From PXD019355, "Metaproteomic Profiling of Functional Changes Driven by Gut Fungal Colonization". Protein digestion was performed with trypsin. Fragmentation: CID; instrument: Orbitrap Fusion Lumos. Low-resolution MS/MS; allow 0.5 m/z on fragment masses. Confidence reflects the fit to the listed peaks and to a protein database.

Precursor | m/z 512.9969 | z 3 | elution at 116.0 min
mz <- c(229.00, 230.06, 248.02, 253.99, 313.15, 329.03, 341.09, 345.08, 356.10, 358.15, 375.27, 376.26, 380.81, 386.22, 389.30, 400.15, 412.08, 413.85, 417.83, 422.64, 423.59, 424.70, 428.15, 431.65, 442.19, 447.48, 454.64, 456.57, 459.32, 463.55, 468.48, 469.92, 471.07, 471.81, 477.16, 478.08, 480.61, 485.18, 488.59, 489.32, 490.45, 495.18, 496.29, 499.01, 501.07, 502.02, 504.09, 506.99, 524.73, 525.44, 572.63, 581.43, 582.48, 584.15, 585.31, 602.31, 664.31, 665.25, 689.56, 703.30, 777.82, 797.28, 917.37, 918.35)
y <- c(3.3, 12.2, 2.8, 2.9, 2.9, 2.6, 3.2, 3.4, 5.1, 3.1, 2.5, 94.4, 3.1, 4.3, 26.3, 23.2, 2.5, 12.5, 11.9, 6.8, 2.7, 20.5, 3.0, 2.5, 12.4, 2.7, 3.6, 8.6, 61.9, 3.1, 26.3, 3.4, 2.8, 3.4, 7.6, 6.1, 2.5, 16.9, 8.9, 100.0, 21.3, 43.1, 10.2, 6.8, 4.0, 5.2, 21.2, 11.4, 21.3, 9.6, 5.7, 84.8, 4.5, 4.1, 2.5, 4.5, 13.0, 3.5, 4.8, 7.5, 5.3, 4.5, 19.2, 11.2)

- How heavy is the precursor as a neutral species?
  1535.969 Da; that is (m/z − 1.00728) times 3.

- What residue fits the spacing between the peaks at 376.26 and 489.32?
  The gap comes to 113.06. The residue that fits is leucine or isoleucine (L/I), residue mass 113.08.

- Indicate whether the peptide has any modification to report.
  Yes - a TMT 6/10/11-plex tag on the N-terminus and a TMT 6/10/11-plex tag on K10.

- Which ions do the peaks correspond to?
  y1 376.26 | y2 489.32 | y4 689.56 | b4 664.31 | b5 2+ 389.30 | b6 2+ 424.70 | b7 2+ 468.48 | b8 2+ 524.73 | b9 2+ 581.43 | b7-H2O 2+ 459.32 | precursor-H2O 3+ 506.99 | y2 isotope 490.45 | b4 isotope 665.25

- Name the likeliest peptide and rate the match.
  [TMT6plex]-SALYLASLIK[TMT6plex]
Match probability: 99%
Alternatives: none

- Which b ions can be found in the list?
  b4, b5, b6, b7, b8 and b9.